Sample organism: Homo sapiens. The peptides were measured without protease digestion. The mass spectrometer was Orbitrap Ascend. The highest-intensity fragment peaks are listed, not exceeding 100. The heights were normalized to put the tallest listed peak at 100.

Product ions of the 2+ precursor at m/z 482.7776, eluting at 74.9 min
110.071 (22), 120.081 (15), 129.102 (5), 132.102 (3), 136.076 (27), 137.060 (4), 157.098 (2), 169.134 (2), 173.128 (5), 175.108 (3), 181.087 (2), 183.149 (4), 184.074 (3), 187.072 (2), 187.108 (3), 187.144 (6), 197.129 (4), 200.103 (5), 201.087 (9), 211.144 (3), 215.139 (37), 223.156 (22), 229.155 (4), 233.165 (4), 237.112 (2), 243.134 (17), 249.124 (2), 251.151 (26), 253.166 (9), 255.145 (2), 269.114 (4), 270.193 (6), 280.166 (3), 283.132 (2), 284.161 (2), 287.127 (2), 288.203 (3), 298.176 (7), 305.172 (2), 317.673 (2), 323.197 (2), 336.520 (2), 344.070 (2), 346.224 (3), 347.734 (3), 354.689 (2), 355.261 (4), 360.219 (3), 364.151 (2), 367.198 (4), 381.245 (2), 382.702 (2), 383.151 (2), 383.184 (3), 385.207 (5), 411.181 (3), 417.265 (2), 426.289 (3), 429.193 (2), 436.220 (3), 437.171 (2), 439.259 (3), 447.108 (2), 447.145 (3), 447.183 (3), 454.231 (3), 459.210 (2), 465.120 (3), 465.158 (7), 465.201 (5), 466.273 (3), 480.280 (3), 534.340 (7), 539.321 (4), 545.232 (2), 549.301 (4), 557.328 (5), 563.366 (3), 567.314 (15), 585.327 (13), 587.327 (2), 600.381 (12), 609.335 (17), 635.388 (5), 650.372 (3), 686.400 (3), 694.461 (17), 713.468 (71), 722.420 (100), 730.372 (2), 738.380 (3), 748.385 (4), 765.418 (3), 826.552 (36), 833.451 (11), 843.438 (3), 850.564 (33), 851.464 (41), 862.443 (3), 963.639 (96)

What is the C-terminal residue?
Residue: leucine or isoleucine (L/I).

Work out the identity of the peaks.
132.102: y1+
288.203: y2+
534.340: y4+
635.388: y5+
722.420: y6+
851.464: y7+
243.134: b2+
833.451: b7+
270.193: y2-H2O+
215.139: a2+
465.201: internal-ESTF
120.081: imm. F

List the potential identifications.
1) IESTFVRI: confident, 99%

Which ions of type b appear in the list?
b2 and b7.

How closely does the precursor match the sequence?
Theoretical m/z 482.7767; mass error +1.8 ppm.